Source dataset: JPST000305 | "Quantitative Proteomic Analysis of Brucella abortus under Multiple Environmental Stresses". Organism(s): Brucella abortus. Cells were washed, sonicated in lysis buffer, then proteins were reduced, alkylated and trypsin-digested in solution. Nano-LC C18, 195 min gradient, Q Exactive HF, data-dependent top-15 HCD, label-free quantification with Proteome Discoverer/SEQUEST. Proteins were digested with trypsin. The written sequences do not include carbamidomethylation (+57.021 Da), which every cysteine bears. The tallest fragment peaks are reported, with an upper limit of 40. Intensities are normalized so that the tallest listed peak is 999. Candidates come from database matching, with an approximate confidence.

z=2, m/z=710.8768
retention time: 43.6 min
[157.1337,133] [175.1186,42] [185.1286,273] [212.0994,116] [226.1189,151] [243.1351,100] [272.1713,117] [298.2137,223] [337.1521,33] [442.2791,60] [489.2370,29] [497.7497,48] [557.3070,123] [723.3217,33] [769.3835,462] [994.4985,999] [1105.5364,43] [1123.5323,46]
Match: ALLEPQPDDAVPR, confident
Elemental formula: C62H101N17O21 | Theoretical neutral mass: 1419.7358 Da | Precursor mass error: +2.3 ppm | Intensity explained: 94% | Bonds covered: 8 of 12 | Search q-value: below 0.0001 | Protein match: YcjX family protein (BruAb1_1039, Q57D96) | Protein's organism: Brucella abortus | Residues whose order the peaks leave open: A1-L2, P5-Q6, P7-D8, A10-V11
Fragment annotation: 175.1186 -> y1 +R | 272.1713 -> y2 +P | 442.2791 -> y4 +AV | 557.3070 -> y5 +D | 769.3835 -> y7 +PD | 994.4985 -> y9 +PQ | 497.7497 -> y9^2 | 1123.5323 -> y10 +E | 185.1286 -> b2 +AL | 298.2137 -> b3 +L | 489.2370 -> y9-NH3^2 | 1105.5364 -> y10-H2O | 157.1337 -> a2 | 226.1189 -> int(PQ) | 243.1351 -> int(LE)